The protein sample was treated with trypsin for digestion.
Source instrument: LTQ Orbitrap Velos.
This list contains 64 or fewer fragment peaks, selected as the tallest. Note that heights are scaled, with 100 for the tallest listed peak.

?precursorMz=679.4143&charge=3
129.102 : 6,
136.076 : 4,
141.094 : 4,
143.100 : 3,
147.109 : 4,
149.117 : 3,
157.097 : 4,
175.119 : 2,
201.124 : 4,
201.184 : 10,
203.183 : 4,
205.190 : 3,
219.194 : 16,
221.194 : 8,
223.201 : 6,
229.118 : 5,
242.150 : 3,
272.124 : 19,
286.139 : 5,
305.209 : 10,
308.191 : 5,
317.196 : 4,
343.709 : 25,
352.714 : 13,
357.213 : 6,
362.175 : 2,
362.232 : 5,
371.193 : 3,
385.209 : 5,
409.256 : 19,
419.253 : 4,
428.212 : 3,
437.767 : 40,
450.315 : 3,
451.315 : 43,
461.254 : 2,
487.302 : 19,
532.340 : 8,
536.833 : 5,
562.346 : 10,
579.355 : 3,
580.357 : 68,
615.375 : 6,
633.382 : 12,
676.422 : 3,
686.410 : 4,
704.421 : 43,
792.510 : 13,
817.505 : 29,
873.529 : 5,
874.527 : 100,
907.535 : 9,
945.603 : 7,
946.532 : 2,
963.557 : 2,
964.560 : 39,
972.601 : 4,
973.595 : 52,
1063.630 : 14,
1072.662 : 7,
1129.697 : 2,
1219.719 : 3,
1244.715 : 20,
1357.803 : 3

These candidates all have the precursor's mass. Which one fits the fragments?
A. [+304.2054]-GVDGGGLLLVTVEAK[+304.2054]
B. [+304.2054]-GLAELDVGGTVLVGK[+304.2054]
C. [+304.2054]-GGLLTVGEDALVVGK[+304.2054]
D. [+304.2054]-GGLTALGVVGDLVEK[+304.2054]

(D)

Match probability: 0.99
Fragment ions:
- 129.102: int GV-CO
- 157.097: int GV
- 201.124: int DL-CO
- 229.118: int DL
- 242.150: int ALG
- 272.124: int VGD
- 286.139: int GDL
- 305.209: cleaved tag
- 362.232: b1
- 371.193: int VVGD
- 385.209: int VGDL
- 419.253: b2
- 451.315: y1
- 532.340: b3
- 562.346: y2-H2O
- 580.357: y2
- 615.375: b4-H2O
- 633.382: b4
- 676.422: a5
- 686.410: b5-H2O
- 704.421: b5
- 792.510: y4
- 817.505: b6
- 874.527: b7
- 907.535: y5
- 945.603: a8
- 964.560: y6
- 973.595: b8
- 1063.630: y7
- 1072.662: b9
- 1129.697: b10
- 1219.719: y9
- 1244.715: b11
- 1357.803: b12